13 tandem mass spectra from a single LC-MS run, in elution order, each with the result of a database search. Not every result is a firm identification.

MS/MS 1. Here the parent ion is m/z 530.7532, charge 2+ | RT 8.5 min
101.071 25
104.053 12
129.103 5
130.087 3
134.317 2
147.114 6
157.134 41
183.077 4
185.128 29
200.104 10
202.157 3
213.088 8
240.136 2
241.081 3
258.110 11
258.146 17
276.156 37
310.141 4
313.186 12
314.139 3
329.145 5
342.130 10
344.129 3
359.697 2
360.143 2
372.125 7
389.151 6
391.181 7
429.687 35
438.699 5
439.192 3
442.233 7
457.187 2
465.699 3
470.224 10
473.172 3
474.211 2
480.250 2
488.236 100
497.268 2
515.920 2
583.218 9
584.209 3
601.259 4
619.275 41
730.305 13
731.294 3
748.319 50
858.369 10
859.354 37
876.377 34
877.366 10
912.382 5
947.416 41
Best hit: LAQEMPDEK (confidence 99%)
Mods: none; Mass error: +1.1 ppm; Intensity explained: 90%; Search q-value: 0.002
Fragment annotation: immonium Q 101.071; immonium M 104.053; y1-H2O 129.103; y1-NH3 130.087; y1 147.114; a2 157.134; b2 185.128; int(AQ) 200.104; int(PD) 213.088; int(QE) 258.110; y2-H2O 258.146; y2 276.156; y5^2 310.141; b3 313.186; int(AQE) 329.145; int(PDE) 342.130; int(MPD) 344.129; int(QEM) 389.151; y3 391.181; y7-H2O^2 429.687; b4 442.233; y8-NH3^2 465.699; y4-H2O 470.224; int(EMPD) 473.172; y8^2 474.211; y4 488.236; y5 619.275; y6-H2O 730.305; y6-NH3 731.294; y6 748.319; y7-H2O 858.369; y7-NH3 859.354; y7 876.377; y8 947.416

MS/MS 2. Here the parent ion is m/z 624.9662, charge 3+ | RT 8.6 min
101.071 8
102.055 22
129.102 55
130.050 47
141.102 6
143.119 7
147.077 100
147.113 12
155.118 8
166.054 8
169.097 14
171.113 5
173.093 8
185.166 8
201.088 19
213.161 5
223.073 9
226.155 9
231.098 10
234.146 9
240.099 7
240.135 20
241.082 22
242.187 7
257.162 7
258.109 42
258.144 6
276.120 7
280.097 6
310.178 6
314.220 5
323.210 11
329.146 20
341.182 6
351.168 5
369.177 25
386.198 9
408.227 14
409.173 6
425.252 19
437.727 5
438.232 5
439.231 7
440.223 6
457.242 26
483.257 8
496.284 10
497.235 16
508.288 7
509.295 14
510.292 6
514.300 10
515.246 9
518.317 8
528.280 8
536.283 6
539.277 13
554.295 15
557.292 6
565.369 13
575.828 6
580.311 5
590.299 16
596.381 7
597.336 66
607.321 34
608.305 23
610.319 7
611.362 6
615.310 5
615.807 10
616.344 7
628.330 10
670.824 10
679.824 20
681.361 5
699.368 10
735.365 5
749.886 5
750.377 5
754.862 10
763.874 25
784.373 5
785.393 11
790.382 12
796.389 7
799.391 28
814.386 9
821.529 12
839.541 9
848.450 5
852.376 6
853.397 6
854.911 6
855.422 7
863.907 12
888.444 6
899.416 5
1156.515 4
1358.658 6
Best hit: EALKDAADSKAEEPAAEQ (confidence 99%)
Mods: none; Mass error: +1.0 ppm; Intensity explained: 44%; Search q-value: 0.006
Fragment annotation: immonium Q 101.071; a1 102.055; y1-NH3 130.050; y1 147.077; a2 173.093; b2 201.088; int(PAA) 240.135; y2-H2O 258.109; y2 276.120; y3-H2O 329.146; b7-H2O^2 341.182; int(EPAA) 369.177; y5-H2O 497.235; y5 515.246; b5-H2O 539.277; b5 557.292; b6-H2O 610.319; b12^2 615.310; b6 628.330; b13-H2O^2 670.824; b13^2 679.824; b7-H2O 681.361; b7 699.368; b15-H2O^2 754.862; b15^2 763.874; b16-H2O^2 790.382; b8-H2O 796.389; b16^2 799.391; b8 814.386; b17-H2O^2 854.911; b17^2 863.907; y11-H2O 1156.515; b13 1358.658

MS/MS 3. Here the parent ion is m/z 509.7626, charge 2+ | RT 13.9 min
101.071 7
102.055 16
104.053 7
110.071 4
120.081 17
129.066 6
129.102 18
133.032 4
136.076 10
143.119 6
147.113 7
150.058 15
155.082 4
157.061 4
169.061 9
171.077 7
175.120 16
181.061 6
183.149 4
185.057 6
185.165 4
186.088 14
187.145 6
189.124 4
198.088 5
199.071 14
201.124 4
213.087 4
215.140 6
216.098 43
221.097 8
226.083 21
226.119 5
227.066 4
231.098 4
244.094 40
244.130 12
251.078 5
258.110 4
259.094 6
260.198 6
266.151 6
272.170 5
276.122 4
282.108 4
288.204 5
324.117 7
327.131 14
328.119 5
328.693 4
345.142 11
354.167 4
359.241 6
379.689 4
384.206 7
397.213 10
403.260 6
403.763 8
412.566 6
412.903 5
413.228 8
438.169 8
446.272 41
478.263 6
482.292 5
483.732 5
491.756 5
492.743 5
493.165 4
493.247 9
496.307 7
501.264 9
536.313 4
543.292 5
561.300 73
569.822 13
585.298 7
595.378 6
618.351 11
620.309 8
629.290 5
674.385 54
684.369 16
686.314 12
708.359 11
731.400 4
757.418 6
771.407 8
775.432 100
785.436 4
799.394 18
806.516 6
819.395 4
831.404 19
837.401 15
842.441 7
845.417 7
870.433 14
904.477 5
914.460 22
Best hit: NETLDSALR (confidence 99%)
Mods: none; Mass error: +1.5 ppm; Intensity explained: 45%; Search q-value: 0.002
Fragment annotation: immonium E 102.055; y1 175.120; int(TL-CO) 187.145; int(ET-H2O) 213.087; int(TL) 215.140; a2 216.098; b2-H2O 226.083; b2-NH3 227.066; int(ET) 231.098; b2 244.094; y2 288.204; b3-H2O 327.131; b3-NH3 328.119; y6-H2O^2 328.693; b3 345.142; y3 359.241; y4 446.272; y5-H2O 543.292; y5 561.300; y6 674.385; y7-H2O 757.418; y7 775.432; y8 904.477

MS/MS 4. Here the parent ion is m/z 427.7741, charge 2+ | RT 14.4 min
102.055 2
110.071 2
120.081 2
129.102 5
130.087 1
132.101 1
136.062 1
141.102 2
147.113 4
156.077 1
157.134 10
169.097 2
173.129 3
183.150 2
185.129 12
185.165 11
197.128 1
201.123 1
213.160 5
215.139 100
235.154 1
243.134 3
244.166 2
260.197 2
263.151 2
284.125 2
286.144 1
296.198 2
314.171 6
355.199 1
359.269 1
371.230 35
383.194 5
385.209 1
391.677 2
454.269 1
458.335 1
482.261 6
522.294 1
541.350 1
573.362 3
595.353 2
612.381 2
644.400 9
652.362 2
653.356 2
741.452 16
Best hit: IPADVVIK (confidence 99%)
Mods: none; Mass error: +7.4 ppm; Intensity explained: 36%; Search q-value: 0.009
Fragment annotation: y1-H2O 129.102; y1-NH3 130.087; y1 147.113; a2 183.150; y2 260.197; int(PAD) 284.125; int(DVV) 314.171; y3 359.269; y7^2 371.230; int(PADV) 383.194; int(ADVV) 385.209; y4 458.335; int(PADVV) 482.261; y5 573.362; b6 595.353; y6 644.400; y7 741.452

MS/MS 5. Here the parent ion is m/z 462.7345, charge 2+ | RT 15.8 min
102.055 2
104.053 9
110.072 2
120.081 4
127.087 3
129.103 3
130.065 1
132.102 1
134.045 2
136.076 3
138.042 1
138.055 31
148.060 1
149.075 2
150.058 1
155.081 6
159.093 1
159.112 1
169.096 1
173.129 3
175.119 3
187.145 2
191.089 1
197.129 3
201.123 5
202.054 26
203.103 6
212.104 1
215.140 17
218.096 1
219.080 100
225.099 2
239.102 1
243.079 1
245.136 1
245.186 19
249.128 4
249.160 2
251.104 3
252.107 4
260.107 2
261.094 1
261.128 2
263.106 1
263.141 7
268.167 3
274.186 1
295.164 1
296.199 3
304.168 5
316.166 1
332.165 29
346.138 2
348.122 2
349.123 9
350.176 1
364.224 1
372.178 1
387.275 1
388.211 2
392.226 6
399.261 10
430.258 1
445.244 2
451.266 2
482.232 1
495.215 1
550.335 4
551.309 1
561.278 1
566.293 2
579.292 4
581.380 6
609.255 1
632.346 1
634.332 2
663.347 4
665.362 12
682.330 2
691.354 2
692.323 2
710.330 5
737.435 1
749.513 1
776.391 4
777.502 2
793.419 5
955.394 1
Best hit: MQDYLVR (confidence 90%)
Mods: none; Mass error: +1.0 ppm; Intensity explained: 11%; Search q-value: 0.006
Fragment annotation: immonium M 104.053; immonium Y 136.076; y1 175.119; b2-NH3 243.079; b2 260.107; y2 274.186; y3 387.275; y6-H2O^2 388.211; y4 550.335; y5 665.362; y6-NH3 776.391; y6 793.419

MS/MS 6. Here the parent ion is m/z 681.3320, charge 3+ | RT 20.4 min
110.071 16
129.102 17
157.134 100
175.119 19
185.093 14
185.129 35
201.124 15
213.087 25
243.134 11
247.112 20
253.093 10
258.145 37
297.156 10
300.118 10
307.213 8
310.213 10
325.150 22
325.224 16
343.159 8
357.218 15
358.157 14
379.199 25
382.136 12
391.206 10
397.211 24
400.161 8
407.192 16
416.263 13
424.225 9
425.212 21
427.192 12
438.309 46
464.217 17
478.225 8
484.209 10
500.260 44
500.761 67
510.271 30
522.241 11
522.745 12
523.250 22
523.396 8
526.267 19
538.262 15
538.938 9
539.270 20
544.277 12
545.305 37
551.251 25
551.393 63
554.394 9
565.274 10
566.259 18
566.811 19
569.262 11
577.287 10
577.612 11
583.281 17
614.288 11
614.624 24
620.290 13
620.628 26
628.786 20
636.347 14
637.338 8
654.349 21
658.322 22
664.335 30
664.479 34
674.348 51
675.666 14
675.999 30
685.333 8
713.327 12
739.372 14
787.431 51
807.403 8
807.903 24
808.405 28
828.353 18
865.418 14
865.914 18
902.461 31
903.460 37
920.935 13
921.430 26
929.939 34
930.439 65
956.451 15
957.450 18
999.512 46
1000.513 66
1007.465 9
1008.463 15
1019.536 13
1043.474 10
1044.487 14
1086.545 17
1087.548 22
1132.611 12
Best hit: AIEDHFDKSPDLEEQLR (confidence 99%)
Mods: none; Mass error: -0.5 ppm; Intensity explained: 30%; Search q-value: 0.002
Fragment annotation: immonium H 110.071; a2 157.134; y1 175.119; b2 185.129; int(SPD) 300.118; int(EDH) 382.136; int(DHF) 400.161; y3 416.263; y8^2 500.260; b9^2 522.241; b9^2+i 522.745; a5 538.262; y4 545.305; b5 566.259; y5 674.348; a6 685.333; b6 713.327; y6 787.431; y13^2 807.403; b7 828.353; y7 902.461; b8 956.451; y8 999.512; b9 1043.474; y9 1086.545; y9+i 1087.548

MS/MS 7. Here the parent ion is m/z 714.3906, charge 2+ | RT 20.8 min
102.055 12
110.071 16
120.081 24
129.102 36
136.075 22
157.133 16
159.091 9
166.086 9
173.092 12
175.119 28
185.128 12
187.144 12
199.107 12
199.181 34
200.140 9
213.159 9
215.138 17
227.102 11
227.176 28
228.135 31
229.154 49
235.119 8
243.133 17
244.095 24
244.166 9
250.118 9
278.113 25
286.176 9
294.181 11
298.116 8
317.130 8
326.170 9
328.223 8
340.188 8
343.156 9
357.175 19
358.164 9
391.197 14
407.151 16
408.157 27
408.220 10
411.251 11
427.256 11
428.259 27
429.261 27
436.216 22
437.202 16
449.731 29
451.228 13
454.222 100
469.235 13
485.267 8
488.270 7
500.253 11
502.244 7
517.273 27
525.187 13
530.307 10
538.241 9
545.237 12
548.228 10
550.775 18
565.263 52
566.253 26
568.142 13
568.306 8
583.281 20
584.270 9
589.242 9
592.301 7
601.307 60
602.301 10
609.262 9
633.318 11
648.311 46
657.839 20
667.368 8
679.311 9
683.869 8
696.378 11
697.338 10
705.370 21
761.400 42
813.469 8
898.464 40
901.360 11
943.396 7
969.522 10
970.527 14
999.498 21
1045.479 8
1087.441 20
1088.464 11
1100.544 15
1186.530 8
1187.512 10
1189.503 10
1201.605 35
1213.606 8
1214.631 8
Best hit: LLTTTHLMGGLDR (confidence 99%)
Mods: none; Mass error: +4.5 ppm; Intensity explained: 32%; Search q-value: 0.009
Fragment annotation: immonium H 110.071; y1 175.119; a2 199.181; b2 227.176; int(GGL) 228.135; b3 328.223; y8^2 449.731; y9^2 500.253; y5 517.273; y10^2 550.775; y11-H2O^2 592.301; y11^2 601.307; y6 648.311; y12^2 657.839; b6 667.368; precursor-H2O^2 705.370; y7 761.400; y8 898.464; y9 999.498; y10 1100.544; y11 1201.605

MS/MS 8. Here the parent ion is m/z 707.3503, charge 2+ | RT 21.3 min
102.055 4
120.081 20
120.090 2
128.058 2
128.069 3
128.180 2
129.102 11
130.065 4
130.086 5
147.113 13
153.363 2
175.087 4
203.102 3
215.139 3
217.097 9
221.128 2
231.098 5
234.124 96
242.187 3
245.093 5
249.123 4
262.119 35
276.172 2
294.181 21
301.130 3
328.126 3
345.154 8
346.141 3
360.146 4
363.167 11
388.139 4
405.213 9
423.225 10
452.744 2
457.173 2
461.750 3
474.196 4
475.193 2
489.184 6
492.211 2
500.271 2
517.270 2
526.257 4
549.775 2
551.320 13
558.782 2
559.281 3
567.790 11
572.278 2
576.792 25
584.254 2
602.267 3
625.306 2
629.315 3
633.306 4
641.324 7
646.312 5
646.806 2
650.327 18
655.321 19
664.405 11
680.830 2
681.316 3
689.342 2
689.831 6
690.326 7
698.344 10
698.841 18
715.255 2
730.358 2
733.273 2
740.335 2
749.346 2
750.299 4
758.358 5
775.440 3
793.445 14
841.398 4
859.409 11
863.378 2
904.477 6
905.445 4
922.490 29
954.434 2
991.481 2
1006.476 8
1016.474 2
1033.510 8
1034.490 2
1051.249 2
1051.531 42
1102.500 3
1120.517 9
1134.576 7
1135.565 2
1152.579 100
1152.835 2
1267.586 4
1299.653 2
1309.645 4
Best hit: NFTEEELKEFK (confidence 99%)
Mods: none; Mass error: +2.6 ppm; Intensity explained: 78%; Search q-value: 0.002
Fragment annotation: immonium E 102.055; immonium F 120.081; y1-H2O 129.102; y1-NH3 130.086; y1 147.113; int(TE-CO) 203.102; int(FT-CO) 221.128; int(TE) 231.098; a2 234.124; int(LK) 242.187; b2-NH3 245.093; int(FT) 249.123; b2 262.119; y2-H2O 276.172; y2 294.181; b3-H2O 345.154; b3-NH3 346.141; b3 363.167; int(EEE) 388.139; y3-H2O 405.213; y3 423.225; y7-H2O^2 452.744; y7^2 461.750; b4-H2O 474.196; int(TEEE) 489.184; b4 492.211; int(EELK) 500.271; y8-H2O^2 517.270; y4 551.320; y9-H2O^2 567.790; y9^2 576.792; y10-H2O^2 641.324; y10^2 650.327; y5 664.405; precursor-H2O^2 698.344; precursor-NH3^2 698.841; b6-NH3 733.273; b6 750.299; y6-H2O 775.440; y6 793.445; b7 863.378; y7-H2O 904.477; y7 922.490; b8 991.481; y8 1051.531; b9-H2O 1102.500; b9 1120.517; y9-H2O 1134.576; y9 1152.579; b10 1267.586; y10 1299.653

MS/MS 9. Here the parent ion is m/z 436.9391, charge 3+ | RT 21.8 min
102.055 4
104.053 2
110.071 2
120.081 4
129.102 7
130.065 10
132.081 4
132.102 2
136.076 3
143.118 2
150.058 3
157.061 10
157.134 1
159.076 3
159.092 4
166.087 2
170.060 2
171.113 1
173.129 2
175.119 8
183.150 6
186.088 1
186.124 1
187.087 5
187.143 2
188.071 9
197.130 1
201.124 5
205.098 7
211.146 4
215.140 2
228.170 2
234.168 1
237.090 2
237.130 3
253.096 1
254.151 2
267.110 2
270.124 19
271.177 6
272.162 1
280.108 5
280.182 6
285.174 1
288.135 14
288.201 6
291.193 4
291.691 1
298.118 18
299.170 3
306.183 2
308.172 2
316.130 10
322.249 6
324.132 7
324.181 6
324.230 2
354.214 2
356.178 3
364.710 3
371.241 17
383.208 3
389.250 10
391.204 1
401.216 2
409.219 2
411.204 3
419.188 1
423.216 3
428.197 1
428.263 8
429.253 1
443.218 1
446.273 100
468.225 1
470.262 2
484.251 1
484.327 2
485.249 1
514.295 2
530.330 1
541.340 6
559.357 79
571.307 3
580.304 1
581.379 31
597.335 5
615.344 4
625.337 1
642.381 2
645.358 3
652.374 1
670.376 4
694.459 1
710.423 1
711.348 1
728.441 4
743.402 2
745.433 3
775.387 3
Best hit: SKGQITLPLPVR (confidence 99%)
Mods: none; Mass error: +2.3 ppm; Intensity explained: 18%; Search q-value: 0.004
Fragment annotation: y1 175.119; y3^2 186.124; y5^2 291.193; b6-H2O^2 299.170; b6^2 308.172; y3-NH3 354.214; y3 371.241; b4-H2O 383.208; y7-H2O^2 389.250; b4 401.216; y4 484.327; b5 514.295; y5 581.379; b6-H2O 597.335; b6 615.344; y6 694.459; b7-H2O 710.423; b7 728.441

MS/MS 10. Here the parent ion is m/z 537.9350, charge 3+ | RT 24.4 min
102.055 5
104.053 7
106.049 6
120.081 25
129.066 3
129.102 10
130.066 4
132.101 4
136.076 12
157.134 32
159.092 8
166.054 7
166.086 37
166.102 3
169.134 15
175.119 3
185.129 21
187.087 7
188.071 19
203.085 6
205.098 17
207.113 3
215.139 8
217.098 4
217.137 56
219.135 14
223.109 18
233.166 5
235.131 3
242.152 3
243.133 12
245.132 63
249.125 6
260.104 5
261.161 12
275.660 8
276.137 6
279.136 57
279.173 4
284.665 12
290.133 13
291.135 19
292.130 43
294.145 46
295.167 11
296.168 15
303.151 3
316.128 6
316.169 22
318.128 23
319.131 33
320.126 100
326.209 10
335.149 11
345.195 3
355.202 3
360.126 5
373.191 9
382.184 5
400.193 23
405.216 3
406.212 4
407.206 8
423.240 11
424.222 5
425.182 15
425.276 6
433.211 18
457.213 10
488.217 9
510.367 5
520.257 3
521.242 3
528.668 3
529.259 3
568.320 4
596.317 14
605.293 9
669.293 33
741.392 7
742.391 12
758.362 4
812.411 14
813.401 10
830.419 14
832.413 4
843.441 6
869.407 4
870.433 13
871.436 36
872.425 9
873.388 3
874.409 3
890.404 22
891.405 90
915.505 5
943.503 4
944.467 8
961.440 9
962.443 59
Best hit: ERNPVFSLPDM(+15.99)KY (confidence 90%)
Mods: oxidation on M11; Mass error: +4.3 ppm; Intensity explained: 15%; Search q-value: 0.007
Fragment annotation: a1 102.055; immonium M 104.053; immonium F 120.081; immonium Y 136.076; b4^2 249.125; y5-CH4SO^2 303.151; y5^2 335.149; b3-H2O 382.184; b3 400.193; y3 457.213; a5 568.320; b5 596.317; y5-CH4SO 605.293; y5 669.293; b7-H2O 812.411; b7-NH3 813.401; b7 830.419; y7 869.407; a8 915.505; b8 943.503

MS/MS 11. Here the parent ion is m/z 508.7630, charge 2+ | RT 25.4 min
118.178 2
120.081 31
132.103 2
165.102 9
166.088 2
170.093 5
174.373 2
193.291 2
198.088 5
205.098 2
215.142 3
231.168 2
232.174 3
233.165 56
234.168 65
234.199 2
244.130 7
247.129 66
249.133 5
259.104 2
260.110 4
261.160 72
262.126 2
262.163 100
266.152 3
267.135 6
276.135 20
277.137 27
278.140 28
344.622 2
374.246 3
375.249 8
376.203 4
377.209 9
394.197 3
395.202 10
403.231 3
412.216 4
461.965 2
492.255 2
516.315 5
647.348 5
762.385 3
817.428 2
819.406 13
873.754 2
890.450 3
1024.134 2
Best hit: no reliable match

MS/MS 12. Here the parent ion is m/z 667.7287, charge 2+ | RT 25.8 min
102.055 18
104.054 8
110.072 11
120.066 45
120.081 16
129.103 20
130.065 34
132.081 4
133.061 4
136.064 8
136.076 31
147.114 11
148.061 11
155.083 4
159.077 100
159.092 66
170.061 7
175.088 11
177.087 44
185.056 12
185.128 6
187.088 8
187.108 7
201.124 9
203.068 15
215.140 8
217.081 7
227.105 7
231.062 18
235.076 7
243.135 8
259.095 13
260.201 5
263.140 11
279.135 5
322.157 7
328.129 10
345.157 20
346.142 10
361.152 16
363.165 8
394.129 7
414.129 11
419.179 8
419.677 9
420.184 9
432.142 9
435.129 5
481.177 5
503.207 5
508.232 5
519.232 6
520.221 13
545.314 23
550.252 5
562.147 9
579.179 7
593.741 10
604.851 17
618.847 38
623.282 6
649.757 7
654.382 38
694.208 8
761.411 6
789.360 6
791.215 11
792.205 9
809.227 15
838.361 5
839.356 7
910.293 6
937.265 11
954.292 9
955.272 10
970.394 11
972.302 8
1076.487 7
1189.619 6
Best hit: not identified

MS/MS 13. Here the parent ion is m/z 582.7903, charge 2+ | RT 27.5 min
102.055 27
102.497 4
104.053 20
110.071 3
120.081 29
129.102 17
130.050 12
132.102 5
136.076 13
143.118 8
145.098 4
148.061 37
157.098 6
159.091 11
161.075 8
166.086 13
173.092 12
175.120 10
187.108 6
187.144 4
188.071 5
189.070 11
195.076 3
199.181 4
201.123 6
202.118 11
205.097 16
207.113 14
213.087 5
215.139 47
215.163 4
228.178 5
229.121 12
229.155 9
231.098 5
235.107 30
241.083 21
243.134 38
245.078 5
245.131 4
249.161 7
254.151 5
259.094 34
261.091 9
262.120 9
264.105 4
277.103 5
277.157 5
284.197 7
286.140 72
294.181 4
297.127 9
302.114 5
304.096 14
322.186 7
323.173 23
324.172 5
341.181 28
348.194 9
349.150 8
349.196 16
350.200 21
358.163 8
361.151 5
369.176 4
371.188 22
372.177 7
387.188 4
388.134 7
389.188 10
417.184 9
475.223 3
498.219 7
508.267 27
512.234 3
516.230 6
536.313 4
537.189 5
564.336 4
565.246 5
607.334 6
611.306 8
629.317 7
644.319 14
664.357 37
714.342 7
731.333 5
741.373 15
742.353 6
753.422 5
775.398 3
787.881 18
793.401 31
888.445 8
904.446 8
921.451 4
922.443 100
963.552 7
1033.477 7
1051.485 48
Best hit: IEEEGVWFR (confidence 99%)
Mods: none; Mass error: +4.2 ppm; Intensity explained: 40%; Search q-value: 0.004
Fragment annotation: immonium E 102.055; immonium F 120.081; immonium W 159.091; y1 175.120; a2 215.139; b2 243.134; int(EGV) 286.140; y2 322.186; y5-NH3^2 324.172; b3 372.177; int(EEE) 388.134; y3 508.267; y4 607.334; y5 664.357; y6 793.401; y7 922.443; y8-H2O 1033.477; y8 1051.485

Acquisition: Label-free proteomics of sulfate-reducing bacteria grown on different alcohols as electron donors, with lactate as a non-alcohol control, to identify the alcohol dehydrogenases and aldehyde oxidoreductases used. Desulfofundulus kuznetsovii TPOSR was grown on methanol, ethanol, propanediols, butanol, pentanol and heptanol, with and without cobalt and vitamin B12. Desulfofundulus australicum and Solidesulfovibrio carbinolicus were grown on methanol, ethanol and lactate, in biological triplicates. Sample details: organism: Desulfofundulus kuznetsovii; strain: TPOSR; material: cells; genotype: wild type; treatment: electron donor: lactate (control); dose: 20 mM; time: mid-exponential phase; setting: 55 °C. Digestion: trypsin. MS/MS on Orbitrap Exploris 480, fragmentation by HCD.